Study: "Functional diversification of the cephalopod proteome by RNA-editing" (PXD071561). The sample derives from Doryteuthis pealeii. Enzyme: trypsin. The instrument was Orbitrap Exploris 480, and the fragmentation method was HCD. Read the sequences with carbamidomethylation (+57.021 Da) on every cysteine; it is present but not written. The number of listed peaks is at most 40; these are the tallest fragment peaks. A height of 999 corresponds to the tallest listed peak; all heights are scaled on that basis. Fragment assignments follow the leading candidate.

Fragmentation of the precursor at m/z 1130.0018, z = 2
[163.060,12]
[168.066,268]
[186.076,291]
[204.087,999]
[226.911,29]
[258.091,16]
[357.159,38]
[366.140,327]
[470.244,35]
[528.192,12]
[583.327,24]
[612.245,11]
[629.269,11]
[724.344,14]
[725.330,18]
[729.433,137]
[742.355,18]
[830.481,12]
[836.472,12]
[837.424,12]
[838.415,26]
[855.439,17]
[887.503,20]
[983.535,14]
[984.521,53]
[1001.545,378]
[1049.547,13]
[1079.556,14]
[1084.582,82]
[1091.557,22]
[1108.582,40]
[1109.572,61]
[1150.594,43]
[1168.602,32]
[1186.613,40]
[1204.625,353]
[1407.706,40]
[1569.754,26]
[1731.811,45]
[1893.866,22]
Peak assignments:
729.433: y6
830.481: y7 +T
887.503: y8 +G
629.269: b6
742.355: b7 +L
855.439: b8 +L
612.245: b6-NH3
724.344: b7-H2O
725.330: b7-NH3
837.424: b8-H2O
838.415: b8-NH3
168.066: ox HexNAc-2H2O
186.076: ox HexNAc-H2O
204.087: ox HexNAc
366.140: ox HexHexNAc
528.192: ox Hex2HexNAc
1001.545: Y0
1204.625: Y1
1407.706: Y2
1569.754: Y3
1731.811: Y4
1893.866: Y5
258.091: int. PC
357.159: int. PCV
470.244: int. PCVL
583.327: int. PCVLL
Peptide: N(+1257.45)GTPCVLLK
Estimated confidence: highly likely
Modified residues: an N-glycan of composition HexNAc3Hex4 on N1; Elemental formula: C91H155N15O48S; Calculated mass: 2257.9870 Da; Backbone bonds with an ion: 6 of 8; Order not fixed by the main ion series: P4-V6